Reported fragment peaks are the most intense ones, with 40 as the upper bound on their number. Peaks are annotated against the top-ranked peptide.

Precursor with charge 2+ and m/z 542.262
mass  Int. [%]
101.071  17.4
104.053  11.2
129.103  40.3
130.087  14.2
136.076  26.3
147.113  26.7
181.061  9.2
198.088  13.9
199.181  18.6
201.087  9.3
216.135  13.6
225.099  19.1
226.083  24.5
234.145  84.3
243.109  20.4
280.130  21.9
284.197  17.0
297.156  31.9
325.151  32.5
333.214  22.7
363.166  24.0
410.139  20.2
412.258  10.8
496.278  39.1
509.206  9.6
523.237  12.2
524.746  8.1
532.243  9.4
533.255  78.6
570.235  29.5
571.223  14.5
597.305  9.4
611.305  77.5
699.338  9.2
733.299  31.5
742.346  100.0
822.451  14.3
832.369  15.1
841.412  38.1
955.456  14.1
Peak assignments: 147.113 = y1, 234.145 = y2, 333.214 = y3, 496.278 = y4, 611.305 = y5, 742.346 = y6, 841.412 = y7, 955.456 = y8, 243.109 = b2, 129.103 = y1-H2O, 130.087 = y1-NH3, 216.135 = y2-H2O, 363.166 = y6-NH3²⁺, 225.099 = b2-H2O, 226.083 = b2-NH3, 325.151 = b3-NH3, 570.235 = b5-H2O, 571.223 = b5-NH3, 733.299 = b6-H2O, 832.369 = b7-H2O, 101.071 = a1, 533.255 = p-H2O²⁺, 410.139 = internal MDY, 509.206 = internal VMDY, 104.053 = imm M, 136.076 = imm Y
Assignment: QNVMDYVSK 99%
Formula: C46H74N12O16S | Intensity explained: 81% | Bond coverage: 8 of 8 | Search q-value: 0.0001 | Order not shown by the fragments: none

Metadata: Species listed for the study: Nitratidesulfovibrio vulgaris str. Hildenborough and Methanococcus maripaludis S2. Proteolytic enzyme: trypsin. Note that the data were acquired on Orbitrap Exploris 480 with HCD fragmentation.